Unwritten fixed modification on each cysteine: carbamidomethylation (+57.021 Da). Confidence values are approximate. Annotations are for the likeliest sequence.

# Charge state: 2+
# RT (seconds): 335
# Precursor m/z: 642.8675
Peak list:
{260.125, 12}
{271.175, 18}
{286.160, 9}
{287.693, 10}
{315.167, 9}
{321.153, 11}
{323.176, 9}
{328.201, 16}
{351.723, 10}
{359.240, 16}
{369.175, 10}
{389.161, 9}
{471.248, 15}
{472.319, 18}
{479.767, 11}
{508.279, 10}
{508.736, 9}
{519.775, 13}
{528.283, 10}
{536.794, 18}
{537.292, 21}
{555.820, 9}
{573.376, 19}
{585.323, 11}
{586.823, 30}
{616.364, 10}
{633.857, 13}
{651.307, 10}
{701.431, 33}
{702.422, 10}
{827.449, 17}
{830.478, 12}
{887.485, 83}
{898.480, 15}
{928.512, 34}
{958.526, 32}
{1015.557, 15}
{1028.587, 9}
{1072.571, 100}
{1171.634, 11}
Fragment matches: 359.240: y3 | 472.319: y4 | 573.376: y5 | 701.431: y6 | 830.478: y7 | 887.485: y8 | 958.526: y9 | 479.767: y9++ | 1015.557: y10 | 508.279: y10++ | 1072.571: y11 | 536.794: y11++ | 1171.634: y12 | 471.248: y9-NH3++ | 528.283: y11-NH3++ | 633.857: p-H2O++ | 537.292: y11++ 13C
Sequence: LVGGAGEQTIIAR
Chance of being right: 99%
Molecular formula: C55H97N17O18
Calculated monoisotopic mass: 1283.7197 Da
Bonds covered: 10 of 12
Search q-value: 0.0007
From protein: Flotillin-like protein FloA (floA, A3DDR3)
Location: 161-173
Organism: Acetivibrio thermocellus

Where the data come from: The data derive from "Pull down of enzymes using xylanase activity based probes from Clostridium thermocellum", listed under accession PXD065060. Organism of origin: Acetivibrio thermocellus DSM 2360. Sample details: strain: DSM 2360; material: secretome; medium: MTC medium with cellobiose. Cleavage enzyme: trypsin. Source instrument: timsTOF HT.